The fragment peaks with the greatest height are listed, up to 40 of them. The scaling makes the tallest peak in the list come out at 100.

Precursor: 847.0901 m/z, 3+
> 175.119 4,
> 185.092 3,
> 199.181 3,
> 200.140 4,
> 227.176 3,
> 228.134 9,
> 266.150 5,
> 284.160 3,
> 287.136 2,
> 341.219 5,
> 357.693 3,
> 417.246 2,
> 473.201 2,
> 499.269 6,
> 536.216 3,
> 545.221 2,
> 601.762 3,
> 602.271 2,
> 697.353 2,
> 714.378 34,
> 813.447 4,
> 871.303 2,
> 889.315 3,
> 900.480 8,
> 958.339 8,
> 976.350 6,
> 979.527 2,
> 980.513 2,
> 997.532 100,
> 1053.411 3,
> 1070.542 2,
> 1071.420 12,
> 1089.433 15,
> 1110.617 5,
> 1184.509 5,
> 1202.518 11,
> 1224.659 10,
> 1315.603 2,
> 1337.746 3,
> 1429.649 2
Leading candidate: TGQGEGDDESIIINLPSVPAEIER (99%)
Modified residues: none | Formula: C107H175N29O42 | Error: +1.4 ppm | Cleavages seen: 14 of 23 | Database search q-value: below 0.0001 | Source protein: Tellurium resistance protein (FRAAL0606, Q0RT23) | Protein positions: 86-109 | Observed mass: 2538.248 Da
Assignments:
> 175.119 4 (y1),
> 185.092 3 (int(PS)),
> 199.181 3 (int(II-CO)),
> 200.140 4 (int(IN-CO)),
> 227.176 3 (int(II)),
> 228.134 9 (int(IN)),
> 266.150 5 (int(PSV-H2O)),
> 284.160 3 (int(PSV)),
> 287.136 2 (b3),
> 341.219 5 (int(IIN)),
> 357.693 3 (y6++),
> 417.246 2 (y3),
> 473.201 2 (b5),
> 499.269 6 (y9++),
> 536.216 3 (unknown),
> 545.221 2 (unknown),
> 601.762 3 (unknown),
> 602.271 2 (unknown),
> 697.353 2 (y6-NH3),
> 714.378 34 (y6),
> 813.447 4 (y7),
> 871.303 2 (b9-H2O),
> 889.315 3 (b9),
> 900.480 8 (y8),
> 958.339 8 (b10-H2O),
> 976.350 6 (b10),
> 979.527 2 (y9-H2O),
> 980.513 2 (y9-NH3),
> 997.532 100 (y9),
> 1053.411 3 (unknown),
> 1070.542 2 (unknown),
> 1071.420 12 (b11-H2O),
> 1089.433 15 (b11),
> 1110.617 5 (y10),
> 1184.509 5 (b12-H2O),
> 1202.518 11 (b12),
> 1224.659 10 (y11),
> 1315.603 2 (b13),
> 1337.746 3 (y12),
> 1429.649 2 (b14)

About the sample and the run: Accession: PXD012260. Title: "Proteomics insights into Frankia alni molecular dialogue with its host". Organism of origin: Frankia alni ACN14a. Experimental condition: strain: ACN14a. The proteins underwent trypsin digestion. Acquired on Q Exactive.